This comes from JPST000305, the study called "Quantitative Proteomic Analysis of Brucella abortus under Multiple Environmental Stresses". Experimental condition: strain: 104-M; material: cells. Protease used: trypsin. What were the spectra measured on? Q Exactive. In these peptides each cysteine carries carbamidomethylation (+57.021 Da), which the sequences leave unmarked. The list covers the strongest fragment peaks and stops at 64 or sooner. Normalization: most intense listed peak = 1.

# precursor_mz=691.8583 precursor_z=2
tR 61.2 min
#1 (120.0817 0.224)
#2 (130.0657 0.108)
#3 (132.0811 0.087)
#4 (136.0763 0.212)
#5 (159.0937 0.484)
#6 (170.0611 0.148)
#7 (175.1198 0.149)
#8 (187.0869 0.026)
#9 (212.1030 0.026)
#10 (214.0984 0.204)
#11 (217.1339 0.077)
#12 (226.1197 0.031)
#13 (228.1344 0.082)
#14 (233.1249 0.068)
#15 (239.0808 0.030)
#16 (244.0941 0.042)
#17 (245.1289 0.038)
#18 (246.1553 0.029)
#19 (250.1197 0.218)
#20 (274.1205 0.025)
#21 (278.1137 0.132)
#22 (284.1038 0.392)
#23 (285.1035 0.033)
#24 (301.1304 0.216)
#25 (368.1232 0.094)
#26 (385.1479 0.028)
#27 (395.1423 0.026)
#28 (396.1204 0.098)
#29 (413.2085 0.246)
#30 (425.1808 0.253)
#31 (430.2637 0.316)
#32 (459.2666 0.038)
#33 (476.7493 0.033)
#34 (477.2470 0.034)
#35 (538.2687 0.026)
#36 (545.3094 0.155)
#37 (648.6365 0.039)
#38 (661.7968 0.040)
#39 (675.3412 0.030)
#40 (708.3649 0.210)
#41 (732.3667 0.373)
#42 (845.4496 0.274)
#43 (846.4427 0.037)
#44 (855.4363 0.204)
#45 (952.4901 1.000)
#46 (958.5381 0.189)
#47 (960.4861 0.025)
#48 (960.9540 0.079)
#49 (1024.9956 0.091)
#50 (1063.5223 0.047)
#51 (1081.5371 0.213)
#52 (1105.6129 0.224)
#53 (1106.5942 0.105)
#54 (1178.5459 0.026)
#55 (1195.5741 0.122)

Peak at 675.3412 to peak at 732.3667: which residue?
Taking the difference yields 57.0255, in agreement with glycine (G), residue mass 57.0215.

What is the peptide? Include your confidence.
  NYFLLGTDNLGR (confidence 0.99)

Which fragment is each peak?
732.3667 (y7) | 845.4496 (y8) | 425.1808 (b3) | 120.0817 (immonium F) | 1105.6129 (y10) | 250.1197 (a2) | 136.0763 (immonium Y) | 708.3649 (b6) | 958.5381 (y9) | 175.1198 (y1) | 278.1137 (b2) | 459.2666 (y4) | 675.3412 (y6) | 538.2687 (b4)

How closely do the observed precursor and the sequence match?
The theoretical m/z is 691.8568, which gives an error of +2.2 ppm.